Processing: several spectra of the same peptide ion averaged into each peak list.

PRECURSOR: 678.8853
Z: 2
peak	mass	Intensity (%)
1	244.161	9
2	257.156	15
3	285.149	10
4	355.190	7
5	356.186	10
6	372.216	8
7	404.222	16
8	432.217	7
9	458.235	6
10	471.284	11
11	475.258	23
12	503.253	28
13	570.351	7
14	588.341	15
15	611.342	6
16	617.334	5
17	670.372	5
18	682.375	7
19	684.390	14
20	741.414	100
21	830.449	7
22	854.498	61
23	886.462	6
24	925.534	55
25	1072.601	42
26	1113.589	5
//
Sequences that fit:
1) GGGIFAIGNVVQPK: 0.99
Formula: C62H101N17O17
Theoretical neutral mass: 1355.7561 Da
Matched intensity: 89%
Order not shown by the fragments: G1-I4, P13-K14
Fragment annotation:
- y2, 244.161
- a4, 257.156
- b4, 285.149
- y3-NH3, 355.190
- int. AIGN, 356.186
- y3, 372.216
- a5, 404.222
- b5, 432.217
- y4, 471.284
- a6, 475.258
- b6, 503.253
- y5, 570.351
- y6, 684.390
- y7, 741.414
- y8, 854.498
- b10, 886.462
- y9, 925.534
- y10, 1072.601
- b12, 1113.589

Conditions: Source organism: Zea mays. Note that fragmentation was by CID.